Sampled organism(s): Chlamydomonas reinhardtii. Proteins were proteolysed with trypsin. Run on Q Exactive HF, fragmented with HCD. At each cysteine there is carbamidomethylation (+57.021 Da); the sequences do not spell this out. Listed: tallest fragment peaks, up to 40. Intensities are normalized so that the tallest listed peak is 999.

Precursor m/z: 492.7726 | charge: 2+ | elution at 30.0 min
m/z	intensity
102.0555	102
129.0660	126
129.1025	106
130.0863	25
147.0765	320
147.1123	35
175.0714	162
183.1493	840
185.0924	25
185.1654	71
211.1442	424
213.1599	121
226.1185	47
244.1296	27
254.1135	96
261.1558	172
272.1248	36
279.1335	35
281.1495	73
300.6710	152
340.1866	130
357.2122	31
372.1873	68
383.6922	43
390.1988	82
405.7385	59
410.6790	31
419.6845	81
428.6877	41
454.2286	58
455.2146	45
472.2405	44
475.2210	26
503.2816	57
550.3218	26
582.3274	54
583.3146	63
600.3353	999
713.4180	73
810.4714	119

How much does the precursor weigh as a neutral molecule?
Taking the proton mass 1.00728 off the m/z and then multiplying by 2 gives 983.531 Da.

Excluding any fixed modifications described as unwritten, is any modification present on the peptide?
None to report.

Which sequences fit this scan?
{"SSPLPLENK": "99%"}

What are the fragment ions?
{"y(5)": 600.3353, "internal-PL-CO": 183.1493, "internal-PL": 211.1442, "a(2)": 147.0765, "y(2)": 261.1558, "b(2)": 175.0714, "y(5)²⁺": 300.6710, "internal-PLE": 340.1866, "y(7)": 810.4714, "y(1)-H2O": 129.1025, "immonium E": 102.0555, "b(3)-H2O": 254.1135, "y(3)": 390.1988, "y(6)": 713.4180, "y(3)-H2O": 372.1873, "y(7)²⁺": 405.7385, "internal-PLEN": 454.2286, "y(4)": 503.2816, "y(5)-H2O": 582.3274, "b(3)": 272.1248, "y(1)": 147.1123, "y(6)²⁺": 357.2122, "a(3)": 244.1296, "internal-PLPLE": 550.3218, "internal-SP": 185.0924, "y(1)-NH3": 130.0863}